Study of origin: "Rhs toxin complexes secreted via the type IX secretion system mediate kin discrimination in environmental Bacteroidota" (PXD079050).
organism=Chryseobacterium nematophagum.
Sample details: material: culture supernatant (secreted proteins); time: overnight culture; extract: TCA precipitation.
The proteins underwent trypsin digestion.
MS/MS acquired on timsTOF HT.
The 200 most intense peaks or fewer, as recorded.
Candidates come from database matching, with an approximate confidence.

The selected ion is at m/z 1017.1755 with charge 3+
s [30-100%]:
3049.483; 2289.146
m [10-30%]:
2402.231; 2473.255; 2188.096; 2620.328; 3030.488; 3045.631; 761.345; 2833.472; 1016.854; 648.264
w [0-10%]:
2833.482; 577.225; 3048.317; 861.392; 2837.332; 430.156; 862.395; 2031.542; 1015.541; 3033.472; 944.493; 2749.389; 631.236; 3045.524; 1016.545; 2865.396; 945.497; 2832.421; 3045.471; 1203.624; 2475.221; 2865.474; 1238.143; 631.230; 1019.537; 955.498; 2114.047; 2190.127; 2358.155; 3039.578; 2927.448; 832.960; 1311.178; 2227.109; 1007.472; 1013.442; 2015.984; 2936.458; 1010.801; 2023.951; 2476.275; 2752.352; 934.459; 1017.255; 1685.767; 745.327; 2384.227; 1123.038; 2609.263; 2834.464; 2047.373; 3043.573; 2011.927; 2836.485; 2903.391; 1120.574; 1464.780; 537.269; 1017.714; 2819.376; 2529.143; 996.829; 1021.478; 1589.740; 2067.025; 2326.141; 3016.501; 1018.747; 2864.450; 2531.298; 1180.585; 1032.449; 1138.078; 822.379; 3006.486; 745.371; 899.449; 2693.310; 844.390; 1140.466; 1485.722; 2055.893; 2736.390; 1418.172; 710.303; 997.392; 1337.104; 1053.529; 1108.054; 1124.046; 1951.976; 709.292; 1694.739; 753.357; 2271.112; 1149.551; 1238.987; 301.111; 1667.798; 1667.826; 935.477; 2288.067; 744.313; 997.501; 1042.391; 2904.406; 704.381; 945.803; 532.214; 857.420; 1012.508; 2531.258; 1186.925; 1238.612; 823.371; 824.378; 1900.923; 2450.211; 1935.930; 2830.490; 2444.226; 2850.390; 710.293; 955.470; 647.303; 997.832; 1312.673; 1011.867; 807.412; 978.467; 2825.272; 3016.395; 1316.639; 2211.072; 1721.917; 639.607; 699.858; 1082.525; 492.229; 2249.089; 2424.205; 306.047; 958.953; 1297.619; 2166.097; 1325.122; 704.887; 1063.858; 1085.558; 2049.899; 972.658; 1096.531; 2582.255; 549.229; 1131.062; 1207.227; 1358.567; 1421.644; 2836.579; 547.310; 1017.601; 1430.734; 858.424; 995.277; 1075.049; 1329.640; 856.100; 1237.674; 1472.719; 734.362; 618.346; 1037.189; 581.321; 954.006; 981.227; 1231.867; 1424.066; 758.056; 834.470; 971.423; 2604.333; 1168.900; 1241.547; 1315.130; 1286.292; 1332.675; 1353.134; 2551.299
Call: NADEFALTYDTSGTVGPAIKDQAFNLYK (prob. 90%)
Modifications: none
Chemical formula: C137H205N33O46
Precursor error: +10.8 ppm
Matched intensity: 41%
Source protein: DUF4237 domain-containing protein (D1632_11045, A0A3M7LBH5)
Species: Chryseobacterium nematophagum
Observed mass: 3048.505 Da
Peak annotations: [(3049.483, "p"), (2289.146, "y21"), (2402.231, "y22"), (2473.255, "y23"), (2188.096, "y20"), (2620.328, "y24"), (761.345, "b7"), (648.264, "b6"), (577.225, "b5"), (430.156, "b4"), (2749.389, "y25"), (631.236, "b6-NH3"), (2865.474, "y26 M+1"), (955.498, "y18²⁺"), (832.960, "y15²⁺"), (2384.227, "y22-H2O"), (2609.263, "b25-H2O"), (2903.391, "b27"), (1464.780, "y13"), (2864.450, "y26"), (844.390, "b8-H2O"), (1140.466, "b10"), (2271.112, "y21-H2O"), (301.111, "b3"), (744.313, "b7-NH3"), (2904.406, "b27 M+1"), (704.381, "y12²⁺"), (955.470, "y26³⁺"), (1721.917, "y16"), (704.887, "y12²⁺ M+1"), (1085.558, "y20-H2O²⁺"), (549.229, "a5"), (1241.547, "b11")]